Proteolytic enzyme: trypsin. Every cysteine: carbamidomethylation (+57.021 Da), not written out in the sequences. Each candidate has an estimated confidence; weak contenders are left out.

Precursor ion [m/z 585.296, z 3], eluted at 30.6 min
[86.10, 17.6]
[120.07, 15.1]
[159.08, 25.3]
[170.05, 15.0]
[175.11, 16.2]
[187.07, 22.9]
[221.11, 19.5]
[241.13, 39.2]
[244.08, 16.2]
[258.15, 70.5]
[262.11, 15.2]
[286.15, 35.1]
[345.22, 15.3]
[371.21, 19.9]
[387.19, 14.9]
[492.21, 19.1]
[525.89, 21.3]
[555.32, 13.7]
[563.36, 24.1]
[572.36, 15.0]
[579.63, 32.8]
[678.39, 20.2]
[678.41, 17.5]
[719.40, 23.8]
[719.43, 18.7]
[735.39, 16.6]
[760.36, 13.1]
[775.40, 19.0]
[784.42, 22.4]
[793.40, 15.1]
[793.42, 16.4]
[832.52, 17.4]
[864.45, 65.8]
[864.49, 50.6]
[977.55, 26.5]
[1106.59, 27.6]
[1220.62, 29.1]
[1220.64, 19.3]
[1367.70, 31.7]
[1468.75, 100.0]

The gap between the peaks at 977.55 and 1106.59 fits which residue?
The difference is 129.04, which corresponds to glutamate (E), residue mass 129.04.

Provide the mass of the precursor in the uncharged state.
The m/z less the proton mass (1.00728), all multiplied by 3, is 1752.866 Da.

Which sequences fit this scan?
WVTFNEIADDFLKR
Conf.: 99%

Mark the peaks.
563.36 (y4) | 678.39 (y5) | 793.42 (y6) | 864.45 (y7) | 977.55 (y8) | 1106.59 (y9) | 1220.62 (y10) | 1367.70 (y11) | 1468.75 (y12) | 784.42 (y13²⁺) | 775.40 (y6-H2O) | 579.63 (precursor-NH3³⁺) | 187.07 (AD internal) | 492.21 (TFNE internal) | 86.10 (imm(L/I))

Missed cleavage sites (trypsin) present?
1, C-terminal to K13.